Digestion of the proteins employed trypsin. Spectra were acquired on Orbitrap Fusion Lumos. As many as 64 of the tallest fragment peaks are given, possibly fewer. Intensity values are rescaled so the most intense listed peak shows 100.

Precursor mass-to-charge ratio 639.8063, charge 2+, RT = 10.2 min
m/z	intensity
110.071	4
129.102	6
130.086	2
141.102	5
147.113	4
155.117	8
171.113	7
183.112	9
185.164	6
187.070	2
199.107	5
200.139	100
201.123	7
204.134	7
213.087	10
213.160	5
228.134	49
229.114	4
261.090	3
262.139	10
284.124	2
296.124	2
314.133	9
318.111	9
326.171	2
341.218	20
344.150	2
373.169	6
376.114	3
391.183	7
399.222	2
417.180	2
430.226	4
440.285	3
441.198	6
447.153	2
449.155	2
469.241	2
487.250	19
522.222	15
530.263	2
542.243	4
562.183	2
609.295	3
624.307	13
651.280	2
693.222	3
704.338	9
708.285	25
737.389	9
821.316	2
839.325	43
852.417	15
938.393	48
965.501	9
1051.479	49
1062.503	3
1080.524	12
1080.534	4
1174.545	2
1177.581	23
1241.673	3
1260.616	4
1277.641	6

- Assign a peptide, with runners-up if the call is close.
  NIIVMGEMEDK, 0.99

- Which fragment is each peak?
  - y1, 147.113
- y2, 262.139
- y3, 391.183
- y4, 522.222
- y6, 708.285
- y7, 839.325
- y8, 938.393
- y9, 1051.479
- b2, 228.134
- b3, 341.218
- b4, 440.285
- y1-18, 129.102
- y1-17, 130.086
- y3-18, 373.169
- y7-18, 821.316
- a2, 200.139
- internal IV-28, 185.164
- internal GE, 187.070
- internal IV, 213.160
- internal EM, 261.090
- internal MGE, 318.111
- internal MED, 376.114
- internal VMGE, 417.180
- internal GEME, 447.153

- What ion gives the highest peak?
  The peak at m/z 200.139 is assigned to a2, which represents the first 2 residues (NI), charge 1+, minus CO.